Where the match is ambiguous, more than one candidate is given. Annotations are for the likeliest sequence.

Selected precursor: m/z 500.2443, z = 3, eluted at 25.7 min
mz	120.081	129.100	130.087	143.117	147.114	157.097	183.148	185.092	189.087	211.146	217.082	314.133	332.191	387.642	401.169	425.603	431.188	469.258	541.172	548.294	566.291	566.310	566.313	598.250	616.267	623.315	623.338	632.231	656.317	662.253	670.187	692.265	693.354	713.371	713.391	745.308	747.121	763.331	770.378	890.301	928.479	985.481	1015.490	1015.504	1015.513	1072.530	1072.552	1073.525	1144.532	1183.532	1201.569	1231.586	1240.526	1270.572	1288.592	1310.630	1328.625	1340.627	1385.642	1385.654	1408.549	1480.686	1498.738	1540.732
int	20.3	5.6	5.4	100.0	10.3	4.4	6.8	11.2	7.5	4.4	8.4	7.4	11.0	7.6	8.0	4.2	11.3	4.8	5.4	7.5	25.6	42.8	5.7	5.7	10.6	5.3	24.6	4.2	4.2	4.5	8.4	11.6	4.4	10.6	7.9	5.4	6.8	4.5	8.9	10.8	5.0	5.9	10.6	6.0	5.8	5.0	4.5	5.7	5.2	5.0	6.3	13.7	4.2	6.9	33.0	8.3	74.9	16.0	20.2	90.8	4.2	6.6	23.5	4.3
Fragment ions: 147.114 y1 +K, 332.191 y3 +GQ, 469.258 y4 +H, 566.310 y5 +P, 713.371 y6 +F, 928.479 y8 +SQ, 1015.490 y9 +S, 1201.569 y10 +E(cam), 1288.592 y11 +S, 1385.642 y12 +P, 211.146 b2 +LP, 130.087 y1-NH3, 1183.532 y10-H2O, 1270.572 y11-H2O, 183.148 a2, 1498.738 prec, 120.081 immonium F
Top hit: LPSE(cam)SSQFPHGQK (65%)
Observed mass: 1497.711 Da

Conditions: Species listed for the study: Pan troglodytes and Pongo pygmaeus. Digestion of the proteins employed trypsin. The experiment used Orbitrap Fusion as its mass spectrometer.